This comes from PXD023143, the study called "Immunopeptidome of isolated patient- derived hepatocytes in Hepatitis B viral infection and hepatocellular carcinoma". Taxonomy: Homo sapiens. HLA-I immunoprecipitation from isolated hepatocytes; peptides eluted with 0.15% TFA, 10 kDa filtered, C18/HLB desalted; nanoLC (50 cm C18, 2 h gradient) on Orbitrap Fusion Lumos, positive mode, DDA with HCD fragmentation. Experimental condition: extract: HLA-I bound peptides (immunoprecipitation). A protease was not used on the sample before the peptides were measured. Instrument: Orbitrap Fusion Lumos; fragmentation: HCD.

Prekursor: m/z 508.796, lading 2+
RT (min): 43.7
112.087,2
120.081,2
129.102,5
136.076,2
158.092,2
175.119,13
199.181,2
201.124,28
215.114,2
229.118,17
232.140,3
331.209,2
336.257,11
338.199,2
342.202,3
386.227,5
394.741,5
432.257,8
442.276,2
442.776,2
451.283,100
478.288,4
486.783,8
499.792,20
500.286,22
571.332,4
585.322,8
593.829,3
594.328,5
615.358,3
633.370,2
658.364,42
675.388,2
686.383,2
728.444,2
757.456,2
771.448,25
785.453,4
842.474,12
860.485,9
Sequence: DLISRTVGR, 99%
Calculated monoisotopic mass: 1015.5774 Da | Share of listed intensity explained: 83% | Bond coverage: 7 of 8 | From protein: LHFPL tetraspan subfamily member 6 protein (LHFPL6, Q9Y693) | Protein positions: 111-119 | Species: Homo sapiens
Identified fragments: imm(R-NH3) at 112.09 | y1-NH3 at 158.09 | y1 at 175.12 | a2 at 201.12 | y2-NH3 at 215.11 | b2 at 229.12 | y2 at 232.14 | y3 at 331.21 | y6^2+ at 338.20 | b3 at 342.20 | y7-NH3^2+ at 386.23 | y7^2+ at 394.74 | y4 at 432.26 | y8-H2O^2+ at 442.28 | y8-H2O^2+ M+1 at 442.78 | y8^2+ at 451.28 | parent-H2O^2+ at 499.79 | parent-NH3^2+ at 500.29 | y5-NH3 at 571.33 | y6-NH3 at 658.36 | y6 at 675.39 | b6 at 686.38 | a7 at 757.46 | y7-NH3 at 771.45 | b7 at 785.45 | b8 at 842.47